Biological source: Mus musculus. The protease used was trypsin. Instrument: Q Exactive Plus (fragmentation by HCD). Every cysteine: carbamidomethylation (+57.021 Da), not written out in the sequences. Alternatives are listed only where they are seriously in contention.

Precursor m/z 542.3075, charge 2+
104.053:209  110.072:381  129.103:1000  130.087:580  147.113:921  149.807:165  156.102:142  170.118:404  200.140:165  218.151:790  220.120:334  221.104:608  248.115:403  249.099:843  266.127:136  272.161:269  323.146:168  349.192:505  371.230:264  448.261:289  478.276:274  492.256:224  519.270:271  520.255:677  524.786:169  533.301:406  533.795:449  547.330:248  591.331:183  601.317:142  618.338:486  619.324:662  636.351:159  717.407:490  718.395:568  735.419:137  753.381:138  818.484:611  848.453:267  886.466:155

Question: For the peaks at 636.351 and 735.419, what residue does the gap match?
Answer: That is a gap of 99.068, so it matches valine (V) (residue mass 99.068).

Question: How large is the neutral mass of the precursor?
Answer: That works out to 1082.600 Da: (m/z − 1.00728) × 2.

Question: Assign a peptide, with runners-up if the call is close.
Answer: QHGK(hib)VVMAK
Probability correct: 90%

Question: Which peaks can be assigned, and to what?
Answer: imm. M (104.053), imm. H (110.072), y1-H2O (129.103), y1-NH3 (130.087), y1 (147.113), y2-H2O (200.140), y2 (218.151), b2-H2O (248.115), b2-NH3 (249.099), b2 (266.127), GK(hib) internal (272.161), b3 (323.146), y3 (349.192), GK(hib)V internal (371.230), y4 (448.261), y8^2+ (478.276), b4-H2O (519.270), b4-NH3 (520.255), parent-H2O^2+ (533.301), parent-NH3^2+ (533.795), y5 (547.330), b5-H2O (618.338), b5-NH3 (619.324), b5 (636.351), b6-H2O (717.407), b6-NH3 (718.395), b6 (735.419), y7 (818.484), b7-H2O (848.453)

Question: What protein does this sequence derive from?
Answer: Thioredoxin, mitochondrial (Txn2, P97493), residues 107 to 115.

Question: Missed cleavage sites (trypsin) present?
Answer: It has none.

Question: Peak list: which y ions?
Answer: y1, y2, y3, y4, y5, y7 and y8.

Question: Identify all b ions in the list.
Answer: b2, b3, b5 and b6.